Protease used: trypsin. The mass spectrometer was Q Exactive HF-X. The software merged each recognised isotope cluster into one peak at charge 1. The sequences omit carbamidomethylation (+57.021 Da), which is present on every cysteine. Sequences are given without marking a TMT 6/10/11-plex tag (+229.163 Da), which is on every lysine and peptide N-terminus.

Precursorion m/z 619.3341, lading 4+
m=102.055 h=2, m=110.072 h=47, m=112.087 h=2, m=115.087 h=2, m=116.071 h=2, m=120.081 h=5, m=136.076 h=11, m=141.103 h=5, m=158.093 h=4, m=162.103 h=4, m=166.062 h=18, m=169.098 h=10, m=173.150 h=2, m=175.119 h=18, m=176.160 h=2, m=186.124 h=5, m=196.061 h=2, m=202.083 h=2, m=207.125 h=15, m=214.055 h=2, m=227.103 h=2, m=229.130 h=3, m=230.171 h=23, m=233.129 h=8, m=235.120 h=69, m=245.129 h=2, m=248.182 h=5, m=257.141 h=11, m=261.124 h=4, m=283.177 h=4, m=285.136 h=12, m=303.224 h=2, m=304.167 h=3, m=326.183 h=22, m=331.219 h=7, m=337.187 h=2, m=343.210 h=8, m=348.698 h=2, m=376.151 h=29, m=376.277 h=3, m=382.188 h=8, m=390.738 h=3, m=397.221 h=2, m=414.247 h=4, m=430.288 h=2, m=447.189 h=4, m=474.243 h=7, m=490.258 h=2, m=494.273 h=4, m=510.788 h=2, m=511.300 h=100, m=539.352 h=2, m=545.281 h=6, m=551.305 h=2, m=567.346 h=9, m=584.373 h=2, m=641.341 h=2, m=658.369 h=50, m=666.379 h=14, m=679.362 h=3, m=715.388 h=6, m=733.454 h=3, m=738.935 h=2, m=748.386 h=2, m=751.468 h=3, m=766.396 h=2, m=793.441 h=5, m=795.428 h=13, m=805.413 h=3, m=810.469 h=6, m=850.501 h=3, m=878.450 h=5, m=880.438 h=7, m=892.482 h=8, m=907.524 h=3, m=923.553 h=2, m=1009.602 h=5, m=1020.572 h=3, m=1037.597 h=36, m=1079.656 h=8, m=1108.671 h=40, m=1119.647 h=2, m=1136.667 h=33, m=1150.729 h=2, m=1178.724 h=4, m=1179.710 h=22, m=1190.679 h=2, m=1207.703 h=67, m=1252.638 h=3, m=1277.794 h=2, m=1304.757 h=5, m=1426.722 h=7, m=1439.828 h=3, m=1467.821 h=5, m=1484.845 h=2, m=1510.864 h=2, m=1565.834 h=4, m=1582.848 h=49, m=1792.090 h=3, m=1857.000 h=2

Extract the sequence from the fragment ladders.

Neutral mass 2473.307 Da (precursor m/z 619.3341, 4+).

With water plus a proton (19.018) as the starting point, the y ladder from the C-terminus reads:
y1 175.119: +156.101 = R
y3 343.210: +168.091 = a gap, perhaps A + P
y4 414.247: +71.037 = A
y5 511.300: +97.053 = P
y6 658.369: +147.069 = F
y7 795.428: +137.059 = H
y8 892.482: +97.054 = P
What remains between the final y ion and the whole peptide (MH+)? 1581.83 = a gap of unknown composition

With a proton (1.007) as the starting point, the b ladder from the N-terminus reads:
b1 331.219: +330.212 = T with the terminal +229.16
b3 584.373: +253.154 = a gap, perhaps P + R
b5 810.469: +226.096 = a gap, perhaps E + P
b6 923.553: +113.084 = L/I
b7 1037.597: +114.044 = N
b8 1136.667: +99.070 = V
b9 1207.703: +71.036 = A
b10 1304.757: +97.054 = P
b11 1467.821: +163.064 = Y
b12 1582.848: +115.027 = D

Together the steps give T[gap 253.154][gap 226.096]LNVAPYDPHFPA[gap 168.091]R, with each open stretch written as its mass. L stands for leucine or isoleucine, which have the same mass.

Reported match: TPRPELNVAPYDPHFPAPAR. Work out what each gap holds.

253.154 Da is PR, whose residues add up to 253.154.
226.096 Da is PE, whose residues add up to 226.095.
168.091 Da is PA, whose residues add up to 168.090.
Calculated mass 2473.307 Da; observed 2473.307 Da.

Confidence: 0.99
What each peak is:
immonium E	102.055
immonium H	110.072
immonium R-NH3	112.087
immonium F	120.081
immonium Y	136.076
int AP-CO	141.103
y1-NH3	158.093
int AP	169.098
y1	175.119
int PH-CO	207.125
int PE	227.103
y2-NH3	229.130
tag ion	230.171
int PY-CO	233.129
int PH	235.120
int FP	245.129
int HF-CO	257.141
int PY	261.124
int HF	285.136
a1	303.224
y3-NH3	326.183
b1	331.219
int PAPA	337.187
y3	343.210
int PYD	376.151
int PHF	382.188
y4-NH3	397.221
y4	414.247
int APYD	447.189
y5-NH3	494.273
b7-NH3++	510.788
y5	511.300
b3-NH3	567.346
b3	584.373
y6-NH3	641.341
y6	658.369
b5-NH3	793.441
y7	795.428
b5	810.469
y8	892.482
b6	923.553
a7	1009.602
b7-NH3	1020.572
b7	1037.597
a8	1108.671
b8-NH3	1119.647
b8	1136.667
a9	1179.710
b9-NH3	1190.679
b9	1207.703
b10	1304.757
a11	1439.828
b11	1467.821
b12-NH3	1565.834
b12	1582.848